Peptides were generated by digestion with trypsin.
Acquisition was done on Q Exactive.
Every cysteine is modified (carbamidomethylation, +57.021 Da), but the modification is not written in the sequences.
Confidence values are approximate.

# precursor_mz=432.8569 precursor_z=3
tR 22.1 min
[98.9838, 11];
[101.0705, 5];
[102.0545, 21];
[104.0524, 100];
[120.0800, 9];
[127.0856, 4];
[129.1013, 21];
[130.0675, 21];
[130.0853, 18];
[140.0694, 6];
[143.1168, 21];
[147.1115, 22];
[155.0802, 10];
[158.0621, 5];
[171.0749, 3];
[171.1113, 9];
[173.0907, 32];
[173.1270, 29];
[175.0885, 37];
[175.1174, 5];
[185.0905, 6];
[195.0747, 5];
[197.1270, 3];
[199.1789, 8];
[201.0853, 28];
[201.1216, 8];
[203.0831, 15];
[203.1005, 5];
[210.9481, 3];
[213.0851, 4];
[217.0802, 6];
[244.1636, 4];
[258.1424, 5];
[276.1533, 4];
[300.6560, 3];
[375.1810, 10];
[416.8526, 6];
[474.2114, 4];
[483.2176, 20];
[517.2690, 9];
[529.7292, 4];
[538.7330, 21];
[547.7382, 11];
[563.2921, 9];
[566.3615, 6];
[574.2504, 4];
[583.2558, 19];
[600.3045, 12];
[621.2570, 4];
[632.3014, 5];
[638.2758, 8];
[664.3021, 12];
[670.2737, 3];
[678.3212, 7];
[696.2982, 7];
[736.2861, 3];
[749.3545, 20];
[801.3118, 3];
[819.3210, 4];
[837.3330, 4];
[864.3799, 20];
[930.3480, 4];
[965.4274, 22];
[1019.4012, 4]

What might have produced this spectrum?
MAETDADRMEK [0.99]

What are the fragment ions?
102.0545 → imm E
104.0524 → imm M
129.1013 → y1-H2O
130.0675 → y2-NH3 2+
130.0853 → y1-NH3
147.1115 → y1
173.0907 → AE-CO internal
175.0885 → a2
201.0853 → AE internal
203.0831 → b2
217.0802 → TD internal
258.1424 → y2-H2O
276.1533 → y2
375.1810 → y6 2+
474.2114 → y8-H2O 2+
483.2176 → y8 2+
538.7330 → y9-H2O 2+
547.7382 → y9 2+
563.2921 → y4
574.2504 → y10-H2O 2+
583.2558 → y10 2+
678.3212 → y5
749.3545 → y6
864.3799 → y7
965.4274 → y8

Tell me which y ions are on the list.
y1, y2, y4, y5, y6, y7, y8, y9 and y10.

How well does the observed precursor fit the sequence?
Against the calculated m/z of 432.8568, the error is +0.2 ppm.

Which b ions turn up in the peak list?
b2.